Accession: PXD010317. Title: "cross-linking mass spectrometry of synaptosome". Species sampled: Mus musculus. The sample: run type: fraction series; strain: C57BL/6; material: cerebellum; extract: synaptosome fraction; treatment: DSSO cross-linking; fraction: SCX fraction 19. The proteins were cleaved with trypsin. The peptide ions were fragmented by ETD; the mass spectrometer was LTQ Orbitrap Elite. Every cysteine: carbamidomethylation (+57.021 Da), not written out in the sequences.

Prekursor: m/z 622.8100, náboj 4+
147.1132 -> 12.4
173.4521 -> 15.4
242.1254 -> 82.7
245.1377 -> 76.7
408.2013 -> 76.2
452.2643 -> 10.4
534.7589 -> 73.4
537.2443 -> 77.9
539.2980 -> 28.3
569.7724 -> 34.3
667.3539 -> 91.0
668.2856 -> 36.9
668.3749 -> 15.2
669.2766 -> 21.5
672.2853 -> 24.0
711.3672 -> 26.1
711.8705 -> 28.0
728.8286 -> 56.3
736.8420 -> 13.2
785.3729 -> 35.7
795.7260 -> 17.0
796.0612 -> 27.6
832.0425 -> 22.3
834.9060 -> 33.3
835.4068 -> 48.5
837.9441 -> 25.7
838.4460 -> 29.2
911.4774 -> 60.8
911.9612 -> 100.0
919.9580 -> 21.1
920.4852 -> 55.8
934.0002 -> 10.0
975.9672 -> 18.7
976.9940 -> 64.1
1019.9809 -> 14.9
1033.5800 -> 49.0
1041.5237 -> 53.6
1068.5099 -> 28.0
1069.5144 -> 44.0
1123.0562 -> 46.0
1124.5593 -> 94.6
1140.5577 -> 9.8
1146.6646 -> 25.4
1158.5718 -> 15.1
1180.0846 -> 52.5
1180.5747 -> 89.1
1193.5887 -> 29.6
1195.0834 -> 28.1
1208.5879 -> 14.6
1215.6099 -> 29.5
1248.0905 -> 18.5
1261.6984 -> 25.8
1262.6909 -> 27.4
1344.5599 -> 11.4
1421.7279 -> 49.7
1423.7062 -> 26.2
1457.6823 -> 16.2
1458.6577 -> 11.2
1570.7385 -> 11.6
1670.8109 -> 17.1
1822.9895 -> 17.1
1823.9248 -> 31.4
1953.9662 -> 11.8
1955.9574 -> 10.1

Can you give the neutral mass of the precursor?
2487.211 Da, from (m/z − 1.00728) × 4.

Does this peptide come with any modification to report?
The answer is no.

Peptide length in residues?
Number of residues: 21.

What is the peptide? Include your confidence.
SHLPSQGPVIIDCRPFMEYNK - 99%

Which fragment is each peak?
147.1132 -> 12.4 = y1
173.4521 -> 15.4 = n/a
242.1254 -> 82.7 = c2
245.1377 -> 76.7 = z2
408.2013 -> 76.2 = z3
452.2643 -> 10.4 = c4
534.7589 -> 73.4 = z8²⁺
537.2443 -> 77.9 = z4
539.2980 -> 28.3 = c5
569.7724 -> 34.3 = n/a
667.3539 -> 91.0 = c6
668.2856 -> 36.9 = z5
668.3749 -> 15.2 = n/a
669.2766 -> 21.5 = n/a
672.2853 -> 24.0 = z10²⁺
711.3672 -> 26.1 = c13²⁺
711.8705 -> 28.0 = c13²⁺ iso1
728.8286 -> 56.3 = z11²⁺
736.8420 -> 13.2 = n/a
785.3729 -> 35.7 = z12²⁺
795.7260 -> 17.0 = z20³⁺
796.0612 -> 27.6 = z20³⁺ iso1
832.0425 -> 22.3 = n/a
834.9060 -> 33.3 = z13²⁺
835.4068 -> 48.5 = z13²⁺ iso1
837.9441 -> 25.7 = c15²⁺
838.4460 -> 29.2 = c15²⁺ iso1
911.4774 -> 60.8 = c16²⁺
911.9612 -> 100.0 = n/a
919.9580 -> 21.1 = n/a
920.4852 -> 55.8 = n/a
934.0002 -> 10.0 = n/a
975.9672 -> 18.7 = z16²⁺
976.9940 -> 64.1 = c17²⁺
1019.9809 -> 14.9 = n/a
1033.5800 -> 49.0 = c10
1041.5237 -> 53.6 = c18²⁺
1068.5099 -> 28.0 = z8
1069.5144 -> 44.0 = z8+H
1123.0562 -> 46.0 = c19²⁺
1124.5593 -> 94.6 = z19²⁺
1140.5577 -> 9.8 = n/a
1146.6646 -> 25.4 = c11
1158.5718 -> 15.1 = n/a
1180.0846 -> 52.5 = c20²⁺
1180.5747 -> 89.1 = n/a
1193.5887 -> 29.6 = n/a
1195.0834 -> 28.1 = n/a
1208.5879 -> 14.6 = n/a
1215.6099 -> 29.5 = n/a
1248.0905 -> 18.5 = n/a
1261.6984 -> 25.8 = c12
1262.6909 -> 27.4 = c12 iso1
1344.5599 -> 11.4 = n/a
1421.7279 -> 49.7 = c13
1423.7062 -> 26.2 = n/a
1457.6823 -> 16.2 = n/a
1458.6577 -> 11.2 = n/a
1570.7385 -> 11.6 = z12+H
1670.8109 -> 17.1 = n/a
1822.9895 -> 17.1 = n/a
1823.9248 -> 31.4 = n/a
1953.9662 -> 11.8 = n/a
1955.9574 -> 10.1 = n/a

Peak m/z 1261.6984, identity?
m/z 1261.6984 is identified as c12, representing the first 12 residues (SHLPSQGPVIID), charge 1+.

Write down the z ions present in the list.
z2, z3, z4, z5, z8, z10, z11, z12, z13, z16, z19 and z20.